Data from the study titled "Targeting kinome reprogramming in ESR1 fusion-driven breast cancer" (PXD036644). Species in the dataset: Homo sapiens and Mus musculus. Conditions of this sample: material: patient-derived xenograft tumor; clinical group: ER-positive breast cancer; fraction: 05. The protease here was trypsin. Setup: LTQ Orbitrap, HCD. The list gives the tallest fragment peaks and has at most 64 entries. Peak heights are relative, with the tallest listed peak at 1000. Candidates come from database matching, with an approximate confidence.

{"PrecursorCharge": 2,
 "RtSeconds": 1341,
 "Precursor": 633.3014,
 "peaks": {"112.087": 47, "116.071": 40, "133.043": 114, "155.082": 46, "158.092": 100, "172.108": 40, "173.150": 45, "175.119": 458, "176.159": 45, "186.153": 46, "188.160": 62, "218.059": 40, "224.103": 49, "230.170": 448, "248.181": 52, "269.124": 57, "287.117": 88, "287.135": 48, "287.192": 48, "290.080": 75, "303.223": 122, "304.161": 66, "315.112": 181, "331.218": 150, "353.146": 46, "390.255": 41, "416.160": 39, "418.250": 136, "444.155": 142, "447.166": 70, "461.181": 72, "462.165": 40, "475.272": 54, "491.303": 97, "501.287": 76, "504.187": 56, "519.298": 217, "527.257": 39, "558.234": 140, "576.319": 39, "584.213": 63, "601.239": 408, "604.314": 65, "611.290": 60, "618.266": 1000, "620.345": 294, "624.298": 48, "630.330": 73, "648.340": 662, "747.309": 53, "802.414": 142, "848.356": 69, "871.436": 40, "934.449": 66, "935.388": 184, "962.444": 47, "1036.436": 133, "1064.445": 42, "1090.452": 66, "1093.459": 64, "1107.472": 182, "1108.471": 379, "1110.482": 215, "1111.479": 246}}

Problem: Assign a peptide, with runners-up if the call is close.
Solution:
#1 (tmt)-TSTEPGC(cam)ER (near certain)

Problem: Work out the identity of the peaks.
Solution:
- imm. R-NH3, 112.087
- imm. C(cam), 133.043
- int PG, 155.082
- y1-NH3, 158.092
- y1, 175.119
- int GC(cam), 218.059
- tag ion, 230.170
- y2-NH3, 287.135
- int C(cam)E, 290.080
- a1, 303.223
- y2, 304.161
- int PGC(cam), 315.112
- b1, 331.218
- a2, 390.255
- b2, 418.250
- int EPGC(cam), 444.155
- y3-NH3, 447.166
- a3, 491.303
- b3-H2O, 501.287
- y4-NH3, 504.187
- b3, 519.298
- y5-NH3, 601.239
- y5, 618.266
- a4, 620.345
- p-H2O 2+, 624.298
- b4-H2O, 630.330
- b4, 648.340
- y6, 747.309
- b6, 802.414
- y7, 848.356
- a7, 934.449
- y8, 935.388
- b7, 962.444

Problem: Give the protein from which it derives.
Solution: Zinc finger and BTB domain-containing protein 40 (ZBTB40, Q9NUA8, Homo sapiens), residues 228 to 236.

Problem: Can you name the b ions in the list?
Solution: b1, b2, b3, b4, b6 and b7.

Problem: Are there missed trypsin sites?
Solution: Missed sites: 0.